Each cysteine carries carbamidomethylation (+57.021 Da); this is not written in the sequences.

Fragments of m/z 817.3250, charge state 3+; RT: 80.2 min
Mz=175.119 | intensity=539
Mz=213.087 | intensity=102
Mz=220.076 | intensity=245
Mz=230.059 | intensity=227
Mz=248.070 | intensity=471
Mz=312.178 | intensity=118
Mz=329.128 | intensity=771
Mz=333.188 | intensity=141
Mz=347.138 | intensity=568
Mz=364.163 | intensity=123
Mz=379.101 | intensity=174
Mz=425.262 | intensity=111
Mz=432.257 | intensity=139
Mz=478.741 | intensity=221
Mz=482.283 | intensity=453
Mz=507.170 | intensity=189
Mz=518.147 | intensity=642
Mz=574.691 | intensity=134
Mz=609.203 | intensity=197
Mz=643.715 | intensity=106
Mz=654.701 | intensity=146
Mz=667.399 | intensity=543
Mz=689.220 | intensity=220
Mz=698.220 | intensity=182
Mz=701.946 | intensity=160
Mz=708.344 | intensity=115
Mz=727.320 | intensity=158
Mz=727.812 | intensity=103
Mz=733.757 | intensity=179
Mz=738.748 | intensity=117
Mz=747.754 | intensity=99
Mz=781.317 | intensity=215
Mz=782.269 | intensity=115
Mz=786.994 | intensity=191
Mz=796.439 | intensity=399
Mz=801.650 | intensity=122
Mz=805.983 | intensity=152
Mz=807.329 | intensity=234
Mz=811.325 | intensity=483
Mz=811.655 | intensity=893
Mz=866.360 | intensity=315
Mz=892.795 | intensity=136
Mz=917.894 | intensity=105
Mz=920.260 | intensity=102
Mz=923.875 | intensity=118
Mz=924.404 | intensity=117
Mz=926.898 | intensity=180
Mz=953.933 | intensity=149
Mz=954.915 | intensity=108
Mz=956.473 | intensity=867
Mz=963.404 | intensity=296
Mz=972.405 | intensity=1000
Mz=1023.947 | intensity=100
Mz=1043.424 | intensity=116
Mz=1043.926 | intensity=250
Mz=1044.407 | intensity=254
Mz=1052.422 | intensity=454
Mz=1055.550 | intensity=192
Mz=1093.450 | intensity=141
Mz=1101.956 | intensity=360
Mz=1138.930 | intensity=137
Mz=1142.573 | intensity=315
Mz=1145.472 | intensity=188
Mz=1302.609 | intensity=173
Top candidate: CSVCPDYDLCSVCEGKGLHR plus a calcium ion in place of two protons (+37.947 Da), site not determined (probable)
From protein: Sequestosome-1 (SQSTM1, Q13501)
Taxon: Homo sapiens
Precursor neutral mass: 2448.953 Da
Annotation:
* 175.119 = y(1)
* 220.076 = a(2)
* 230.059 = b(2)-H2O
* 248.070 = b(2)
* 312.178 = y(2)
* 329.128 = b(3)-H2O
* 347.138 = b(3)
* 425.262 = y(3)
* 478.741 = y(8)^2+
* 482.283 = y(4)
* 507.170 = b(4)
* 667.399 = y(6)
* 701.946 = y(17)^3+
* 708.344 = y(12)^2+
* 796.439 = y(7)
* 811.325 = parent-H2O^3+
* 811.655 = parent-NH3^3+
* 920.260 = b(7)
* 923.875 = y(15)^2+
* 956.473 = y(8)
* 963.404 = y(16)-H2O^2+
* 972.405 = y(16)^2+
* 1043.424 = y(17)-H2O^2+
* 1043.926 = y(17)-H2O^2+ M+1
* 1052.422 = y(17)^2+
* 1055.550 = y(9)
* 1093.450 = y(18)-NH3^2+
* 1101.956 = y(18)^2+
* 1142.573 = y(10)
* 1145.472 = y(19)^2+
* 1302.609 = y(11)

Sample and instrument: The origin of the sample is Homo sapiens. Recorded for this sample: material: cell line lysate, R-catcher-enriched proteins; treatment: R-catcher pull-down (N-terminal arginylation binder); extract: whole-protein tryptic digest, high-pH RPLC fractionated; fraction: high-pH fraction 11. Cleaved with trypsin. MS/MS on Q Exactive, fragmentation by HCD.